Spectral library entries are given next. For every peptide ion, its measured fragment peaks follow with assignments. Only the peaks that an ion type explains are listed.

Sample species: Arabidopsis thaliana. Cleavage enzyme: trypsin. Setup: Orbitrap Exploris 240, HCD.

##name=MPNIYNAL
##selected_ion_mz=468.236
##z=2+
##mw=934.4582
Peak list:
132.102[100] = y1
136.076[92] = imm(Y)
203.141[20] = y2
229.102[8] = b2
325.188[22] = internal PNI
343.144[20] = b3
428.234[12] = a4
456.228[32] = b4
480.245[4] = y4
488.250[5] = internal PNIY
619.289[7] = b5
Confidence in the match: high, 99%

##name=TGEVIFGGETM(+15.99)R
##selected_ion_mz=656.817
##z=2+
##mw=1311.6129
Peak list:
120.081[33] = imm(F)
131.082[10] = a2
159.077[43] = b2
175.120[22] = y1
286.140[13] = internal GEV
288.120[100] = b3
359.195[19] = a4
369.179[7] = b4-H2O
387.187[60] = b4
472.280[8] = a5
500.274[8] = b5
602.291[34] = y6-CH4SO
609.266[10] = y5
666.290[47] = y6
749.360[77] = y7-CH4SO
813.360[85] = y7
862.446[45] = y8-CH4SO
926.442[46] = y8
961.509[12] = y9-CH4SO
1025.504[11] = y9
Confidence in the match: high, 99%

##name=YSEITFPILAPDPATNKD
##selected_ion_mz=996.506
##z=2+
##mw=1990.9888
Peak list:
120.081[27] = imm(F)
136.076[61] = imm(Y)
183.150[10] = internal PI-CO
197.129[12] = internal IT-H2O
199.073[7] = internal SE-H2O
211.145[11] = internal PI
215.140[10] = internal IT
217.082[18] = internal SE
223.109[8] = a2
233.094[15] = b2-H2O
251.104[12] = b2
330.169[12] = internal SEI
344.193[8] = internal TNK
362.136[47] = b3-H2O
380.147[27] = b3
395.266[10] = internal PILA
493.235[7] = b4
512.286[12] = internal PATNK
576.269[10] = b5-H2O
594.279[10] = b5
628.296[9] = y6-NH3
645.323[98] = y6
723.343[9] = b6-H2O
741.345[8] = b6
857.402[58] = y8
928.444[33] = y9
1041.520[22] = y10
1154.614[7] = y11
1234.642[9] = y12-NH3
1251.663[100] = y12
1398.746[18] = y13
1499.783[16] = y14
Confidence in the match: high, 99%

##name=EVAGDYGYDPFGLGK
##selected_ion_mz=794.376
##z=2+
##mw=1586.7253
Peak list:
120.081[49] = imm(F)
129.103[71] = y1-H2O
130.087[34] = y1-NH3
136.076[54] = imm(Y)
147.113[52] = y1
201.123[100] = a2
204.135[28] = y2
229.120[34] = b2
244.094[39] = internal AGD
618.363[80] = y6
896.449[19] = y8
953.473[44] = y9
1116.544[26] = y10
1288.594[19] = y12
1359.633[19] = y13
Confidence in the match: high, 99%